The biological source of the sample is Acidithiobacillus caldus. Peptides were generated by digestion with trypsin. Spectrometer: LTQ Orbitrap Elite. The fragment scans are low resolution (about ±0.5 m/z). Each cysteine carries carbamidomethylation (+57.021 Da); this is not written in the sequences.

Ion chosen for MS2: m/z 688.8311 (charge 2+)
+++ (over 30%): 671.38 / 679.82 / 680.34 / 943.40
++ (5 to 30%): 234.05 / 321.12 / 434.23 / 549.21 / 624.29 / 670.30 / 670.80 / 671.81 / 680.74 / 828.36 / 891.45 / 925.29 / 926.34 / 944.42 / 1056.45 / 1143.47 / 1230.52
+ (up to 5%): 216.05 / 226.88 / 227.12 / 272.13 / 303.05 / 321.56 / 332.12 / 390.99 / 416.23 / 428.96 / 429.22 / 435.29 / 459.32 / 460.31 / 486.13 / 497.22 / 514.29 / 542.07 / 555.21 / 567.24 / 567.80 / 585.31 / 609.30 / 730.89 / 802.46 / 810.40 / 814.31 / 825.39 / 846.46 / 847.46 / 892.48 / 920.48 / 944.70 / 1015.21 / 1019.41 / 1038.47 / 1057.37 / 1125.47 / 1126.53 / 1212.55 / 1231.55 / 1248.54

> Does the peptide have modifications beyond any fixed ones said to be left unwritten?
None.

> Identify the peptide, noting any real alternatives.
1. ENNQWRDISSK (very high, 99%)

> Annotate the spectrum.
- y2, 234.05
- y3, 321.12
- y4-18, 416.23
- y4, 434.23
- y4 isotope, 435.29
- b4, 486.13
- y5, 549.21
- y9^2+, 567.24
- y10^2+, 624.29
- parent-18^2+, 679.82
- b6, 828.36
- y7, 891.45
- y7 isotope, 892.48
- b7-18, 925.29
- b7-17, 926.34
- b7, 943.40
- b7 isotope, 944.42
- b8-18, 1038.47
- b8, 1056.45
- b8 isotope, 1057.37
- b9-18, 1125.47
- b9-17, 1126.53
- b9, 1143.47
- b10-18, 1212.55
- b10, 1230.52
- b10 isotope, 1231.55